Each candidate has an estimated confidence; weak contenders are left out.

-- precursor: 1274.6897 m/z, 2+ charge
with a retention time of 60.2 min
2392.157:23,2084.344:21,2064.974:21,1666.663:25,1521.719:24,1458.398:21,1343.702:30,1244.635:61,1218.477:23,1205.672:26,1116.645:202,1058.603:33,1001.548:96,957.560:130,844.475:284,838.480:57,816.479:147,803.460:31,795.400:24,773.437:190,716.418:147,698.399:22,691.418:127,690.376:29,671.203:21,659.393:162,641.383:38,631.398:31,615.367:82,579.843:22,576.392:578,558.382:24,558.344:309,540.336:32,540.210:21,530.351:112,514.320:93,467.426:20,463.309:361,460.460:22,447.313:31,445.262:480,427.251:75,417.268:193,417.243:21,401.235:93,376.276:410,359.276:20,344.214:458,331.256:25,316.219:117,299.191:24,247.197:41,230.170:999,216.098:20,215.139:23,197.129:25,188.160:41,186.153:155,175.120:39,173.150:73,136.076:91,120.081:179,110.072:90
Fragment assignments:
  376.276 y1 +K[+229.1629]
  463.309 y2 +S
  576.392 y3 +L
  691.418 y4 +D
  838.480 y5 +F
  1001.548 y6 +Y
  1244.635 y8 +NE
  1343.702 y9 +V
  344.214 b1 +[+229.1629]-N
  445.262 b2 +T
  558.344 b3 +L
  659.393 b4 +T
  716.418 b5 +G
  773.437 b6 +G
  844.475 b7 +A
  957.560 b8 +L
  1058.603 b9 +T
  1205.672 b10 +F
  558.382 y3-H2O
  427.251 b2-H2O
  540.336 b3-H2O
  641.383 b4-H2O
  698.399 b5-H2O
  316.219 a1
  417.268 a2
  530.351 a3
  631.398 a4
  816.479 a7
  197.129 int(TL-H2O)
  215.139 int(TL)
  216.098 int(TGG)
  120.081 imm F
  136.076 imm Y
  230.170 whole tag
Sequence: [+229.1629]-NTLTGGALTFVNEYFDLSK[+229.1629], probability 99%
Modifications: a TMT 6/10/11-plex tag on the N-terminus and a TMT 6/10/11-plex tag on K19
Formula: C111[13C]8H184N24[15N]2O35
Monoisotopic mass: 2547.3626 Da
Precursor mass error: +0.9 ppm
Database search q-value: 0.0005
Protein's organism: Mus musculus
Neutral mass: 2547.365 Da
Stretches of unproven order: N12-E13

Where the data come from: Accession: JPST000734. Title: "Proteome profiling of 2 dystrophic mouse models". Sampled organism(s): Mus musculus. The sample: strain: C57BL/6 background; material: tibialis anterior muscle; health: mixed: healthy and Duchenne muscular dystrophy models; multiplexed genotypes: wild type, mdx, mdx52 (3 mice each); fraction: IEF fraction 45. Proteolysis: trypsin. Run on Q Exactive, fragmented with HCD.